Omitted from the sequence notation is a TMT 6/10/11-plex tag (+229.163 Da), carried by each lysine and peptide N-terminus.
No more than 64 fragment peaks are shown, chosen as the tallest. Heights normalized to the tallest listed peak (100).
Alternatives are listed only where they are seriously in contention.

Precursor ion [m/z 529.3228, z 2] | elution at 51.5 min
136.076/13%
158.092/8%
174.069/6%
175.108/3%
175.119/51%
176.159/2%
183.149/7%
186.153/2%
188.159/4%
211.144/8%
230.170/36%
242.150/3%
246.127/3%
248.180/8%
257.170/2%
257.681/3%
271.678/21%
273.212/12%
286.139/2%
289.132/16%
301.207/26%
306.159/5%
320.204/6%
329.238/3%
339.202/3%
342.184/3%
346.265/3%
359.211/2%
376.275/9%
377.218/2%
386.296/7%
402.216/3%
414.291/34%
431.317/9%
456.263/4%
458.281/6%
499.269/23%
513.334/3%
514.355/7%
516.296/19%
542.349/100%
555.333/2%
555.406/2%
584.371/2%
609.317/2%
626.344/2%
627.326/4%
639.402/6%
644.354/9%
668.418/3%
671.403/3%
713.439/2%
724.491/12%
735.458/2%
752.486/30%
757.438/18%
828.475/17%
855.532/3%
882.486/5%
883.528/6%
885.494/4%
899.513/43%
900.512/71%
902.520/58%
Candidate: AIQPLMR (confidence 0.99)
Modifications: only the fixed ones; Molecular formula: C44[13C]4H85N12[15N]O11S; Cleavages seen: 6 of 6; Order taken from the database: none
Interpreted peaks:
158.092  y1-NH3
175.119  y1
183.149  internal-PL-CO
211.144  internal-PL
230.170  cleaved tag
242.150  internal-IQ
273.212  a1
289.132  y2-NH3
301.207  b1
306.159  y2
339.202  internal-IQP
342.184  internal-PLM
386.296  a2
402.216  y3-NH3
414.291  b2
499.269  y4-NH3
514.355  a3
516.296  y4
542.349  b3
627.326  y5-NH3
639.402  b4
644.354  y5
724.491  a5
735.458  b5-NH3
752.486  b5
757.438  y6
855.532  a6
883.528  b6

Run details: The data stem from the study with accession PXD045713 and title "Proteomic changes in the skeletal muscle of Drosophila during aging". The sample was obtained from Drosophila melanogaster. The sample: run type: fraction series; strain: w1118; material: thorax (skeletal muscle), male; mixed conditions: age 1 week and 8 weeks; fraction: 1. Enzyme: trypsin. Acquired on Orbitrap Fusion with HCD.